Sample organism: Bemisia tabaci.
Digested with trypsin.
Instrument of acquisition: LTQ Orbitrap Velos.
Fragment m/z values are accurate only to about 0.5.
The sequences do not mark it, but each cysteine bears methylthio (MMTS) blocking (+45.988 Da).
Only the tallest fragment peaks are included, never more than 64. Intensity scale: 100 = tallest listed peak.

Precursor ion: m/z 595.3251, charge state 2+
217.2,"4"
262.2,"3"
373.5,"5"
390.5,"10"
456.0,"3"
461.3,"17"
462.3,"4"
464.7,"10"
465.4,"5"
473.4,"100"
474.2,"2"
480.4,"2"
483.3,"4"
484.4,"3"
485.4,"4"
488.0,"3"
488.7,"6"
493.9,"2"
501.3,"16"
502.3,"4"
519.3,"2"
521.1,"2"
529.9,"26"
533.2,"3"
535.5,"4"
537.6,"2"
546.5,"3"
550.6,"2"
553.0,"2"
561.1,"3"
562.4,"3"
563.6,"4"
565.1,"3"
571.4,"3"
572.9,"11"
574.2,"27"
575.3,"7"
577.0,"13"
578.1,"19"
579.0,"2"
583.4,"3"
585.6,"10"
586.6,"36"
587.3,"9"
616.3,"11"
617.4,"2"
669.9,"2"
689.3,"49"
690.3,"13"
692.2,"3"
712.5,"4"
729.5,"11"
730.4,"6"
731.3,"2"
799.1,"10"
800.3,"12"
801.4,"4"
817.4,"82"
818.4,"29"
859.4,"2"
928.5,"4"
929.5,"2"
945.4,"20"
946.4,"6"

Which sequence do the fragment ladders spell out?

Precursor m/z 595.3251, charge 2+, neutral mass 1188.636 Da.

y series, C-terminal residue first, counted from water plus a proton (19.018):
y2 262.2: +243.2 = a mass that would fit D + K/Q, or E + N, or G + W, or R + S
y3 390.5: +128.3 = K/Q
y4 461.3: +70.8 = A
y5 574.2: +112.9 = L/I
y6 689.3: +115.1 = D
y7 817.4: +128.1 = K/Q
y8 945.4: +128.0 = K/Q
Step from the final y ion to the whole peptide (MH+): 244.2 = a mass that would fit D + E, or F + P, or L/I + M, or M(+15.99) + P

b ions in order from the N-terminus, measured from a proton (1.007):
b? 501.3: +500.3 = a gap (residues unknown)
b? 616.3: +115.0 = D
b? 729.5: +113.2 = L/I
b? 800.3: +70.8 = A
Remaining mass between the last b ion and MH+ - H2O: 371.3 = a gap (residues unknown)

So far the sequence reads [244.2](K/Q)(K/Q)DLA(K/Q)[243.2], with masses in place of the unread parts. Any L could be I.

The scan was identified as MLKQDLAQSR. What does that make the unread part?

ML accounts for the 244.2 gap (calc. 244.125).
SR accounts for the 243.2 gap (calc. 243.133).
Whole peptide: calculated 1188.628 Da, measured 1188.636.

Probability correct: 90%
Peak assignments:
| m/z | ion |
|---|---|
| 217.2 | a2 |
| 262.2 | y2 |
| 390.5 | y3 |
| 461.3 | y4 |
| 462.3 | y4 isotope |
| 473.4 | y8++ |
| 483.3 | b4-H2O |
| 501.3 | b4 |
| 502.3 | b4 isotope |
| 529.9 | y9++ |
| 574.2 | y5 |
| 575.3 | y5 isotope |
| 586.6 | p-H2O++ |
| 616.3 | b5 |
| 617.4 | b5 isotope |
| 689.3 | y6 |
| 690.3 | y6 isotope |
| 712.5 | b6-NH3 |
| 729.5 | b6 |
| 730.4 | b6 isotope |
| 800.3 | b7 |
| 801.4 | b7 isotope |
| 817.4 | y7 |
| 818.4 | y7 isotope |
| 945.4 | y8 |
| 946.4 | y8 isotope |